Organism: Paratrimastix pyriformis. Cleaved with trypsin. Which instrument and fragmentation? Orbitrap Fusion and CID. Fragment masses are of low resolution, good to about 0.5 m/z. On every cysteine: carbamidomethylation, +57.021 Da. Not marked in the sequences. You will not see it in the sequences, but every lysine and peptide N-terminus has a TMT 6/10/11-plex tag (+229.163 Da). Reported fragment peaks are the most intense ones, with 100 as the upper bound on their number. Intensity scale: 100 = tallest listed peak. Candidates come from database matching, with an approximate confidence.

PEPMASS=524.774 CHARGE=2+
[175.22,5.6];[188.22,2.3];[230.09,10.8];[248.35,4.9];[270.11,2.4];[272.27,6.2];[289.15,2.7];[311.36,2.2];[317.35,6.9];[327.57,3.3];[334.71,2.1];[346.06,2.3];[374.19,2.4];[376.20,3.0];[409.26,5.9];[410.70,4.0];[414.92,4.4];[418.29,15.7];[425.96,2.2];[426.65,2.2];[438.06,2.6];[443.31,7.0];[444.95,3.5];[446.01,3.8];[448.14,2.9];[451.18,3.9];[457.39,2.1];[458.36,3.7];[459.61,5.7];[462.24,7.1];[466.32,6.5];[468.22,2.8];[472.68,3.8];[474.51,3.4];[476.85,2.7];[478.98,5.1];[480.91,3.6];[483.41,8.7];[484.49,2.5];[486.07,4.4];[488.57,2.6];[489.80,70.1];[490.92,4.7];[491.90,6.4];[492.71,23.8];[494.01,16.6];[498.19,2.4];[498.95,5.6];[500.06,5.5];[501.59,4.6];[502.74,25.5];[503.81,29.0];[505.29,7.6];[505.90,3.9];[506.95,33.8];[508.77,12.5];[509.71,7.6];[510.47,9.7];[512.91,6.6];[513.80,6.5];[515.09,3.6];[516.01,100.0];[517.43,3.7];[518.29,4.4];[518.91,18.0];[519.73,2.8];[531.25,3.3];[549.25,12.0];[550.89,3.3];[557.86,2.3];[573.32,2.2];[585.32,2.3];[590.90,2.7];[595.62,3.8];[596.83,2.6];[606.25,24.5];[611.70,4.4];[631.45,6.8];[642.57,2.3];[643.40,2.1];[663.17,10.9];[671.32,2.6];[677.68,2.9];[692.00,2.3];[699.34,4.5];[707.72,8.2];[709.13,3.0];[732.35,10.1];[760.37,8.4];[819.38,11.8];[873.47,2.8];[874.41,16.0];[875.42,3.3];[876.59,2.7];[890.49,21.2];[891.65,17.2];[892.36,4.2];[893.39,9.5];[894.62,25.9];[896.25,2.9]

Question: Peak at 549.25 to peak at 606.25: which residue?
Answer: Peak-to-peak difference 57.00; matches glycine (G), residue mass 57.02.

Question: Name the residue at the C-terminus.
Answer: Arginine (R)

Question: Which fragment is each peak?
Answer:
- 418.29: b2
- 443.31: y4
- 516.01: precursor-H2O^2
- 531.25: b3-H2O
- 549.25: b3
- 606.25: b4
- 732.35: y7
- 760.37: b6
- 874.41: b7
- 875.42: b7 iso1

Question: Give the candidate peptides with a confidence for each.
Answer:
1) STMGPGNR - firm, 99%